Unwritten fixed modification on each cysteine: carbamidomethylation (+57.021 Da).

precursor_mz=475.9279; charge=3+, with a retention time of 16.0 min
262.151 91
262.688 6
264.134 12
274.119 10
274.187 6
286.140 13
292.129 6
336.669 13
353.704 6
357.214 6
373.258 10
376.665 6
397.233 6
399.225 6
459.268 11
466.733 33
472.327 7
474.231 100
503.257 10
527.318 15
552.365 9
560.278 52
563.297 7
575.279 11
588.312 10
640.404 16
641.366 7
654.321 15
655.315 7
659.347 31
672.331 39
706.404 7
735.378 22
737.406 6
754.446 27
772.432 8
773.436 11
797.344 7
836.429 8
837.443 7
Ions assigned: 262.151 y2+, 474.231 y4+, 575.279 y5+, 672.331 y6+, 336.669 y6++, 357.214 b3+, 527.318 b5+, 640.404 b6+, 754.446 b7+, 654.321 y6-H2O+, 286.140 internal DLG, 399.225 internal DLGI
Top candidate: LKDLGINPTPDSR (prob. 0.99)
Molecular formula: C61H104N18O21
Error: -0.3 ppm
Matched intensity: 52%
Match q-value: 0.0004
Organism: Myxococcus xanthus

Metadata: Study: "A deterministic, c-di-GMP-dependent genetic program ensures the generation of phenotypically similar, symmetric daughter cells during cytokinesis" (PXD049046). In terms of species, the sample is from Myxococcus xanthus. The sample: material: cells; treatment: biotin 100 µM and cephalexin 35 µg/ml; time: 4 h; medium: 1% CTT liquid medium; extract: streptavidin enrichment of biotinylated proteins, on-bead tryptic digest. Proteins were subjected to digestion with trypsin. Mass spectrometer Orbitrap Exploris 480, fragmentation HCD.